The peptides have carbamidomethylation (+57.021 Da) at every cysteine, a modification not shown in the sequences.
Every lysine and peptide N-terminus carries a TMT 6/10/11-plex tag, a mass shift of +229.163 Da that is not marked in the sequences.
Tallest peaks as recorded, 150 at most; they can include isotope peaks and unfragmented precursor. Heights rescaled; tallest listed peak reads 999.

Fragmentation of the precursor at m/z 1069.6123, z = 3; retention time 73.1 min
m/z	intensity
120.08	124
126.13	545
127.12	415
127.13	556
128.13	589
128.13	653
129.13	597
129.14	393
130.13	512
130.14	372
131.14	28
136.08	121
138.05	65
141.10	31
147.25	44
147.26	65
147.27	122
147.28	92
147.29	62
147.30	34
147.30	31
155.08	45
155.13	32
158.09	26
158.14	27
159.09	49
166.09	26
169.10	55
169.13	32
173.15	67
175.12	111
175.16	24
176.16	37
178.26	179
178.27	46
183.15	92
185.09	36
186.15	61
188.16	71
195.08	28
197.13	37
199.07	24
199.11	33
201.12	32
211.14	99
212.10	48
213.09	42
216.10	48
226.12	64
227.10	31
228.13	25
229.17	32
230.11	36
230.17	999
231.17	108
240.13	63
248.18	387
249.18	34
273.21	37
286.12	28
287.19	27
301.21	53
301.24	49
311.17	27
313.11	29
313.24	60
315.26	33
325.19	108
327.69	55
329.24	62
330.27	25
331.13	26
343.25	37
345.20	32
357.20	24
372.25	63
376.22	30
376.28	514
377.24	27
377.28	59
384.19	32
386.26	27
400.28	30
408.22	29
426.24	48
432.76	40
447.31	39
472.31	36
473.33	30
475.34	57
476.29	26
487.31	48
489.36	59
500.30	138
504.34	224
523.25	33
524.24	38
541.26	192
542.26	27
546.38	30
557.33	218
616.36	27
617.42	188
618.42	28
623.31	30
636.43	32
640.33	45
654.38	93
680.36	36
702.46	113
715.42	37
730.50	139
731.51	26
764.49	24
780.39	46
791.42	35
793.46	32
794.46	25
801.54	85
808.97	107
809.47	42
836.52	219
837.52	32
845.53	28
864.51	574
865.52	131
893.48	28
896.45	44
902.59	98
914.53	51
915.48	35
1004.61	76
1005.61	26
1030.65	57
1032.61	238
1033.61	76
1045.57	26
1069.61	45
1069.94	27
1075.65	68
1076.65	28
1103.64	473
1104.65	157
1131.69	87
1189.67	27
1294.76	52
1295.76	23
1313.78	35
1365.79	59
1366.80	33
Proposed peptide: AAQGPPLPAAPLNTDVVAYTQTALLQK
Probability: 99%
Competing matches: none close
Modifications: only the fixed ones
Elemental formula: C140[13C]8H242N34[15N]2O42
Bond coverage: 19 of 26
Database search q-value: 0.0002
Protein: Protein ZNRD2 (Znrd2, G3IGT5)
Protein's organism: Cricetulus griseus
Identified fragments:
y1	376.28
y2	504.34
y3	617.42
y4	730.50
y5	801.54
y6	902.59
y7	1030.65
y8	1131.69
y9	1294.76
y10	1365.79
b1	301.21
b2	372.25
b3	500.30
b4	557.33
b5	654.38
b7	864.51
b9	1032.61
b10	1103.64
b12	1313.78
y2-NH3	487.31
a1	273.21
a3	472.31
a7	836.52
a9	1004.61
a10	1075.65
precursor 3+	1069.61
int. PAA	240.13
int. NTD-H2O	313.11
int. PLN	325.19
int. NTD	331.13
int. PLNT	426.24
int. PPLPA	476.29
int. PLNTD	541.26
int. PLNTDV	640.33
imm Y	136.08
tag ion	230.17
reporter	126.13
reporter	127.12
reporter	127.13
reporter	128.13
reporter	128.13
reporter	129.13
reporter	129.14
reporter	130.13
reporter	130.14
reporter	131.14
tag ion isotope	231.17
y1 isotope	377.28
int. PLNTD isotope	542.26
y3 isotope	618.42
y4 isotope	731.51
a7 isotope	837.52
b7 isotope	865.52
a9 isotope	1005.61
b9 isotope	1033.61
precursor 3+ isotope	1069.94
a10 isotope	1076.65
b10 isotope	1104.65
y9 isotope	1295.76
y10 isotope	1366.80

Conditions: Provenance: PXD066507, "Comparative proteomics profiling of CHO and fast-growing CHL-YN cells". Organism: Cricetulus griseus. Conditions of this sample: tmt channels: CHO-K1-IgG cells, CHL-YN-IgG cells, lung tissue (triplicates); fraction: 12. Protease for the digest: trypsin. Instrument: Orbitrap Fusion Lumos; fragmentation: HCD.